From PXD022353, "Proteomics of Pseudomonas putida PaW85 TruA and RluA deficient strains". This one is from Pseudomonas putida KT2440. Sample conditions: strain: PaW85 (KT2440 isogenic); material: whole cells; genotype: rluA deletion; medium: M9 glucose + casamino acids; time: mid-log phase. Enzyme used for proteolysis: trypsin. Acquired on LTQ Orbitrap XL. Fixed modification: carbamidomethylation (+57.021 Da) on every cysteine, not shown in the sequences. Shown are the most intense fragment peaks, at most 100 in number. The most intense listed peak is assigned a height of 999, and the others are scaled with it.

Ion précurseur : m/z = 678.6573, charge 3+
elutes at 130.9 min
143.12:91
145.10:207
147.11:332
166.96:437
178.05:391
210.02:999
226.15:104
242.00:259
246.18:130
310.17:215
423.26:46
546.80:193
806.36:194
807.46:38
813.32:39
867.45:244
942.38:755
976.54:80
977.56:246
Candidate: FGYRCEEPKDLTDLYK (90%)
PTMs: only the fixed ones; Formula: C91H136N22O29S; Calculated mass: 2032.9564 Da; Precursor mass error: -3.1 ppm; Explained intensity: 42%; Backbone bonds with an ion: 6 of 15; From protein: Glutamyl-tRNA(Gln) amidotransferase subunit A (gatA, Q88PB9); Protein's organism: Pseudomonas putida; Observed mass: 2032.950 Da
What each peak is: 147.11 is y1; 226.15 is int PK; 310.17 is y2; 423.26 is y3; 546.80 is y9++; 806.36 is b13++; 813.32 is b6; 867.45 is y7; 942.38 is b7